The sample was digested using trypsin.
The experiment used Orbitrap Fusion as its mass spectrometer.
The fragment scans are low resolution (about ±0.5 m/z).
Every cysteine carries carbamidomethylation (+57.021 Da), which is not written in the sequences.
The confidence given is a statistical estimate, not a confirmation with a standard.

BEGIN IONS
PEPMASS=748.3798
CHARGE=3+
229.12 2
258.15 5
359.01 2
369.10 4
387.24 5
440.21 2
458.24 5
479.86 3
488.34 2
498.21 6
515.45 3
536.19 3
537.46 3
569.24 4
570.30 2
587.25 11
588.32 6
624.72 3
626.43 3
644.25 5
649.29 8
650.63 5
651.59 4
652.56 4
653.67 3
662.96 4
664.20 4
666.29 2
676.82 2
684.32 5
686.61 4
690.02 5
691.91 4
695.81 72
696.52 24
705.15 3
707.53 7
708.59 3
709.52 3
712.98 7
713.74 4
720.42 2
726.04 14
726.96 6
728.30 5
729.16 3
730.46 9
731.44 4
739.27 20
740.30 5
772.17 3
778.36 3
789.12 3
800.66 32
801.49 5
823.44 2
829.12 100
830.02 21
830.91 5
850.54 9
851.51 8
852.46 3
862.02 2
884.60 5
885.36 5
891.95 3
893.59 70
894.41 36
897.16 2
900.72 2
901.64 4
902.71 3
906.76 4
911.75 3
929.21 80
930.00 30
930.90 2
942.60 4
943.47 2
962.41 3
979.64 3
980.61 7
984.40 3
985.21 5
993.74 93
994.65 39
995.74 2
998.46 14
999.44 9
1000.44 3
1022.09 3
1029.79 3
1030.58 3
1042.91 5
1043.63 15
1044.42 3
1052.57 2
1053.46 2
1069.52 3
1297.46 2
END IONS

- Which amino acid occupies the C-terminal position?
  It is lysine (K).

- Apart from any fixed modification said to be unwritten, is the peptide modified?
  Yes, this peptide has oxidation on M18.

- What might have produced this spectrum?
  SAVEAEGGEITVAAVHSM(+15.99)ELVK (99%)

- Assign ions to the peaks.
  258.15 = b3, 387.24 = b4, 458.24 = b5, 488.34 = y4, 587.25 = b6, 644.25 = b7, 695.81 = y20 3+, 800.66 = y15 2+, 829.12 = y16 2+, 893.59 = y17 2+, 929.21 = y18 2+, 993.74 = y19 2+

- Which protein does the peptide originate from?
  Uncharacterized protein (KP509_30G051600, A0A8T2R2D8), residues 314 to 335.

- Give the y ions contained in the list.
  y4, y15, y16, y17, y18, y19 and y20.